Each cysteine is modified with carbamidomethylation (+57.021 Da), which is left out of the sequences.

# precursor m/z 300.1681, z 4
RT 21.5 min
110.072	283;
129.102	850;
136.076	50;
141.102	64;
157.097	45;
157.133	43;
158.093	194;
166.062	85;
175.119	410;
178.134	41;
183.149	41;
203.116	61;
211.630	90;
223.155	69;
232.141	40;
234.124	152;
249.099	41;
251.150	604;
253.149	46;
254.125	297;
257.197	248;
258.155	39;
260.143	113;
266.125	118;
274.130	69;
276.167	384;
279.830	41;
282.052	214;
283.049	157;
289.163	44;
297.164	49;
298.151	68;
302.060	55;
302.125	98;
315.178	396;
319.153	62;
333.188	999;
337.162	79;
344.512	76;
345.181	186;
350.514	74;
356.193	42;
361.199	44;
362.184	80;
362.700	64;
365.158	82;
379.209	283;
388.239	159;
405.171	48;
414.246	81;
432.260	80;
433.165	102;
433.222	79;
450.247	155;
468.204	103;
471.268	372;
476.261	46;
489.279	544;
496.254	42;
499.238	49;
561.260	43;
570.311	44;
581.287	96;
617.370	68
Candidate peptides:
* LHQAMKGVGTR (very high)
PTMs: none | Explained intensity: 68% | Bonds covered: 9 of 10 | Source protein: Annexin A1 (ANXA1, P04083) | Neutral mass: 1196.643 Da
Annotation:
333.19: y3
129.10: internal GV-28
251.15: b2
489.28: y5
175.12: y1
315.18: y3-18
276.17: y2
471.27: y5-18
379.21: b3
110.07: immonium H
158.09: y1-17
450.25: b4
266.13: internal HQ
260.14: internal MK
468.20: internal HQAM
581.29: b5
414.25: y4-18
432.26: y4
362.18: b3-17
433.22: b4-17
337.16: internal HQA
223.16: a2
617.37: y6
157.10: internal GV
289.16: b8^3
361.20: b3-18
258.16: y2-18

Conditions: The analysed material came from Homo sapiens. The protease here was trypsin. The spectra were recorded with HCD fragmentation.